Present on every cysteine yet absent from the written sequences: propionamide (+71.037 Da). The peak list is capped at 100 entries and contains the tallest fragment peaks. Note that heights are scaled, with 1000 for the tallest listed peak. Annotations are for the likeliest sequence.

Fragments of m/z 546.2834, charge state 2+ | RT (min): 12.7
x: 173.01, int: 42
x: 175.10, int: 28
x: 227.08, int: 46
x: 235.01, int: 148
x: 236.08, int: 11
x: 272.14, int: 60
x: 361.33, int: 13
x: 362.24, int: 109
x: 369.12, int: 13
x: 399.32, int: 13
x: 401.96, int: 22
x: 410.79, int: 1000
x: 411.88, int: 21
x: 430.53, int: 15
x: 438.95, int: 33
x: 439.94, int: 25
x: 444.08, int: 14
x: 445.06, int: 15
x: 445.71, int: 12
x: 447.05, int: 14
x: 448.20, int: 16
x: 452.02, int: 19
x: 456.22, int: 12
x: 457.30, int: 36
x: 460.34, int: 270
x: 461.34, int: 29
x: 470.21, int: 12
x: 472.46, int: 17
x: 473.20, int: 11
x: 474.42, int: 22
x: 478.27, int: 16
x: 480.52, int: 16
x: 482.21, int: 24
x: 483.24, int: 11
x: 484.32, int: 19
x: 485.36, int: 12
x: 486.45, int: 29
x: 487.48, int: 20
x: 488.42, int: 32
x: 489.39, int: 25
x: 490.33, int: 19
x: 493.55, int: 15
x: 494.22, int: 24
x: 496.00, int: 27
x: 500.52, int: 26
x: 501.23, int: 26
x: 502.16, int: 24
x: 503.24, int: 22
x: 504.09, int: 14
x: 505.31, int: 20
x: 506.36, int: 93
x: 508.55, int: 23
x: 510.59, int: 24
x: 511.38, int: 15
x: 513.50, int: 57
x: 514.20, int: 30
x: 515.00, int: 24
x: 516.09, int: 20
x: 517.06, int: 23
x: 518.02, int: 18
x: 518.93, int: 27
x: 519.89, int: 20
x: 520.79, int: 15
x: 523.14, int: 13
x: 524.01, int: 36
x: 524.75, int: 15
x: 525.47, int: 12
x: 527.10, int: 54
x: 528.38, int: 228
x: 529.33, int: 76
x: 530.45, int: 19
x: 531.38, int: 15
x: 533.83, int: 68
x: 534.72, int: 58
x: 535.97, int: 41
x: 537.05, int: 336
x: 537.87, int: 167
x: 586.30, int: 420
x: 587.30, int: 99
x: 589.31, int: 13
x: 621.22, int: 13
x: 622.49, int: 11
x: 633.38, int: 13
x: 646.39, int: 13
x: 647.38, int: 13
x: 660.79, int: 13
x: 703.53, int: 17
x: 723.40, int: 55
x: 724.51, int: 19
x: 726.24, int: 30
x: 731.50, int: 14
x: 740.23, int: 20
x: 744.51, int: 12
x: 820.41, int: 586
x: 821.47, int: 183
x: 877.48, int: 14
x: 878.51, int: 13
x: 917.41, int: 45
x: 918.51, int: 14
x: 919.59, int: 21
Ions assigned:
y1 +R	175.10
y5	586.30
y6 +H	723.40
y6^2	362.24
y7 +P	820.41
y7^2	410.79
y8 +V	919.59
y8^2	460.34
b2 +TA	173.01
b5 +VPH	506.36
b9	917.41
precursor-H2O^2	537.05
y5 isotope	587.30
y6 isotope	724.51
y7 isotope	821.47
b9 isotope	918.51
Candidate sequences:
1. TAVPHPQADR | 99%
Formula: C46H74N16O15
Matched intensity: 58%
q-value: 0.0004
Neutral mass: 1090.552 Da
Residues the ladder does not order: T1-A2, P6-D9

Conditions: Digestion enzyme: trypsin. Instrument: LTQ Orbitrap Velos; fragmentation: CID. Fragment m/z values are accurate only to about 0.5.